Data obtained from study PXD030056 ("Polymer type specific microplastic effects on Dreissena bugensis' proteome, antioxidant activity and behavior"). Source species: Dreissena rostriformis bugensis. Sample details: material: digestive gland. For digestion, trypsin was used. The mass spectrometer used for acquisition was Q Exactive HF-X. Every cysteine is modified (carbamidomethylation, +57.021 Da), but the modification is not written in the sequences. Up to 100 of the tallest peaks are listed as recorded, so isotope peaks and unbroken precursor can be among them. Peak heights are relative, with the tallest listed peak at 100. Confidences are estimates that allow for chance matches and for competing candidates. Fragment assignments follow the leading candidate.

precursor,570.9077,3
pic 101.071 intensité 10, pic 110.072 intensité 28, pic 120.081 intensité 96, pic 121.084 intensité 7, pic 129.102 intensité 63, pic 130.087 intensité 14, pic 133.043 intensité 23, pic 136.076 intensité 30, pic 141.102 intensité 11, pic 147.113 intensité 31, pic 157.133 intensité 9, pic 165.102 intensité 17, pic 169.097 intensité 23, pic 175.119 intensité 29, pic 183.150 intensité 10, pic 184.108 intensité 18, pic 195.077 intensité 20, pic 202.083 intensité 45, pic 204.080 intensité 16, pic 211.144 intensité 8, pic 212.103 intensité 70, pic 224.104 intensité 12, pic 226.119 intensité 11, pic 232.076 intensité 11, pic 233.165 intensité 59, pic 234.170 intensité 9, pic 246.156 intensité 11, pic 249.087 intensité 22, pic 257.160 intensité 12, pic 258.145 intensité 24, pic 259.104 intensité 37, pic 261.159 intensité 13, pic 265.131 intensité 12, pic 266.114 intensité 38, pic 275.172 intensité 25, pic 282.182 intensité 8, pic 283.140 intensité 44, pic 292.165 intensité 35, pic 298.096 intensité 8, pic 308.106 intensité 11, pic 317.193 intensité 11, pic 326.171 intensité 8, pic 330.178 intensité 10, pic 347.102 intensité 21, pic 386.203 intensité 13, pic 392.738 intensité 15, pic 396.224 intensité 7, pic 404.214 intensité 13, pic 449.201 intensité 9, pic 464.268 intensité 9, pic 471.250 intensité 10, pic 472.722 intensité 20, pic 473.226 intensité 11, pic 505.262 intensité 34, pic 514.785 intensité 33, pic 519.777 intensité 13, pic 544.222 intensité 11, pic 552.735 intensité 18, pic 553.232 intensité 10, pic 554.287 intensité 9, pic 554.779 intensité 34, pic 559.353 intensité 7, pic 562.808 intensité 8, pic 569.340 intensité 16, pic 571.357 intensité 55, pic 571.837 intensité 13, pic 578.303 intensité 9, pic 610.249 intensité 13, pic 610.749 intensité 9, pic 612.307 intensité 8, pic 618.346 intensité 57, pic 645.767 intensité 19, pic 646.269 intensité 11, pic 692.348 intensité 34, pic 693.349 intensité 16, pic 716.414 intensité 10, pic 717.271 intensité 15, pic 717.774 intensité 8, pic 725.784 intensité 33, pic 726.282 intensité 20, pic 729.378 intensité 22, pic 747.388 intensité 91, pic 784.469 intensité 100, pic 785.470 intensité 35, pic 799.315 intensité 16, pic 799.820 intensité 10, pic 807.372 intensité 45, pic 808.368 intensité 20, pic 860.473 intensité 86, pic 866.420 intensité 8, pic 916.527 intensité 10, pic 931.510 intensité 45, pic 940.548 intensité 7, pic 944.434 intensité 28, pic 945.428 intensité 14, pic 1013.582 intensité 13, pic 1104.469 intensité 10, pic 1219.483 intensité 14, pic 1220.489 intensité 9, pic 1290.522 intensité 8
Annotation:
ion	m/z
Imm-F	120.08
a2	233.17
y7	807.37
y6	692.35
y12²⁺	725.78
y1	175.12
y8	944.43
Imm-H	110.07
Imm-C(cam)	133.04
int. CAD	347.10
y12²⁺ M+1	726.28
y8²⁺	472.72
y11²⁺	645.77
y9²⁺	552.74
y13²⁺	799.32
y6 M+1	693.35
y12-NH3²⁺	717.27
y10	1219.48
b2	261.16
y10²⁺	610.25
y3	317.19
y8²⁺ M+1	473.23
y9-NH3²⁺	544.22
y2	246.16
y11²⁺ M+1	646.27
y9	1104.47
y9²⁺ M+1	553.23
y13²⁺ M+1	799.82
a2 M+1	234.17
y4	464.27
y5	578.30
y10²⁺ M+1	610.75
y10 M+1	1220.49
y11	1290.52
y12-NH3²⁺ M+1	717.77
Imm-F M+1	121.08
Best match: IFCADCHDNNFAAR
ID confidence: secure
PTMs: only the fixed ones; Chemical formula: C71H103N23O23S2; Monoisotopic mass: 1709.7039 Da; Intensity explained: 32%; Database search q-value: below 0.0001; Observed mass: 1709.701 Da; Order not shown by the fragments: none
Apparently also in the isolation window: NPAIELTEQK (2+, m/z 571.81): y1 147.11, b2 212.10, y2 275.17, b3 283.14, b4 396.22, y3 404.21, y4 505.26, y5 618.35, y6 747.39, y7 860.47, y8 931.51